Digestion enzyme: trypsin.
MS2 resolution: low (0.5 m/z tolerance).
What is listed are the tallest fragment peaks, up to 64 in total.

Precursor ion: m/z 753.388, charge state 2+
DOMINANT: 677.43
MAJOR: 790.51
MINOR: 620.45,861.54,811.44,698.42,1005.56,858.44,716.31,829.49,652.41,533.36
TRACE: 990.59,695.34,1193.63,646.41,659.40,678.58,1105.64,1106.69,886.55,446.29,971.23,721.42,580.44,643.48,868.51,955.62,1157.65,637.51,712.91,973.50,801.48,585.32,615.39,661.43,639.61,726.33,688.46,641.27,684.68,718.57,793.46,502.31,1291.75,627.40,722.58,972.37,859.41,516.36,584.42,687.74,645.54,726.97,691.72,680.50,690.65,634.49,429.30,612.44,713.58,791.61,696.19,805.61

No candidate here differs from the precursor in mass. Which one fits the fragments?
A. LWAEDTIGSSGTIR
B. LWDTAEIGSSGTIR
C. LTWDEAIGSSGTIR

Choice C, LTWDEAIGSSGTIR.

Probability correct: 90%
Fragment assignments: 446.29 -> y4; 533.36 -> y5 +S; 620.45 -> y6 +S; 677.43 -> y7 +G; 790.51 -> y8 +I; 861.54 -> y9 +A; 990.59 -> y10 +E; 1105.64 -> y11 +D; 1291.75 -> y12 +W; 646.41 -> y12(2+); 716.31 -> b6; 829.49 -> b7 +I; 886.55 -> b8 +G; 973.50 -> b9 +S; 429.30 -> y4-NH3; 659.40 -> y7-H2O; 627.40 -> b5-H2O; 698.42 -> b6-H2O; 811.44 -> b7-H2O; 868.51 -> b8-H2O; 801.48 -> a7; 858.44 -> a8; 678.58 -> y7 13C; 791.61 -> y8 13C